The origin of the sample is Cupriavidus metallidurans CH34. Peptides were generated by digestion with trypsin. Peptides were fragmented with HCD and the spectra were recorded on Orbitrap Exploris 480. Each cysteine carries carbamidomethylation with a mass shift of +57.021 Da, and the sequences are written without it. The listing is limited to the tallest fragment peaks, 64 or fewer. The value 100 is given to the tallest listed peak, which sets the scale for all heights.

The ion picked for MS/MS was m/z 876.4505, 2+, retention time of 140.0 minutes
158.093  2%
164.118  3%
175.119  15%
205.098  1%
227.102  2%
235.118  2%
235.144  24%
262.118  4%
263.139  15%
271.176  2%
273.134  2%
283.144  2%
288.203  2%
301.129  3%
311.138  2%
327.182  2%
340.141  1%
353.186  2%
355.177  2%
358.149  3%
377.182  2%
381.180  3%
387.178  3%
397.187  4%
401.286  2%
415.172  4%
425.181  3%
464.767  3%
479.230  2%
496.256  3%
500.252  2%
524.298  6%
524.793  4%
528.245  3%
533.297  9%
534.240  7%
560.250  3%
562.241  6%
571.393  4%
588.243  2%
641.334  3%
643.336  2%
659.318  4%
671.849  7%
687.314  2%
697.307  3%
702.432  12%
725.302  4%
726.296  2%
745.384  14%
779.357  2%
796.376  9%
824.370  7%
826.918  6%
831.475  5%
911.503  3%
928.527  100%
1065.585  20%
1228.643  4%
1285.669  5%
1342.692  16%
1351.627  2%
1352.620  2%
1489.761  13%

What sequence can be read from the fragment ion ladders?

The precursor ion (m/z 876.4505, charge 2+) has a neutral mass of 1750.886 Da.

We read the y series from the C-terminus, starting from water plus a proton (19.018):
y1 175.119: +156.101 = R
y2 288.203: +113.084 = L/I
y3 401.286: +113.083 = L/I
y5 571.393: +170.107 = possibly A + V, or G + L/I (order not shown)
y6 702.432: +131.039 = M
y7 831.475: +129.043 = E
y8 928.527: +97.052 = P
y9 1065.585: +137.058 = H
y10 1228.643: +163.058 = Y
y11 1285.669: +57.026 = G
y12 1342.692: +57.023 = G
y13 1489.761: +147.069 = F
MH+ - last y ion: 262.13 = possibly V + Y (order not shown)

Beginning at a proton (1.007), read the b ions from the N-terminus:
b2 263.139: +262.132 = possibly V + Y (order not shown)
b ion 687.314: +424.175 = a gap (residues unknown)
b ion 824.370: +137.056 = H

Reading, N- to C-terminus: <262.132>FGGYHPEM<170.107>LLR (unresolved stretches are given as masses). L stands for leucine or isoleucine, which have the same mass.

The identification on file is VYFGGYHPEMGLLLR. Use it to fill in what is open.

The gap of 262.132 is VY, calculated 262.132.
The gap of 170.107 is GL, calculated 170.106.
Peptide mass: 1750.886 Da (calculated).

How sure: high
Interpreted peaks:
y1 175.119
y2 288.203
y3 401.286
y5 571.393
y6 702.432
y7 831.475
y8 928.527
y8++ 464.767
y9 1065.585
y9++ 533.297
y10 1228.643
y11 1285.669
y11++ 643.336
y12 1342.692
y12++ 671.849
y13 1489.761
y13++ 745.384
y14++ 826.918
b2 263.139
b6 687.314
b7 824.370
y1-NH3 158.093
y2-NH3 271.176
y8-NH3 911.503
a2 235.144
a6 659.318
a7 796.376
internal FG 205.098
internal PE 227.102
internal HP 235.118
internal FGG 262.118
internal YH-CO 273.134
internal YF-CO 283.144
internal YH 301.129
internal YF 311.138
internal GYH 358.149
internal GGYH 415.172
internal YFGG 425.181
internal PEMGL 528.245
internal PEMGLL 641.334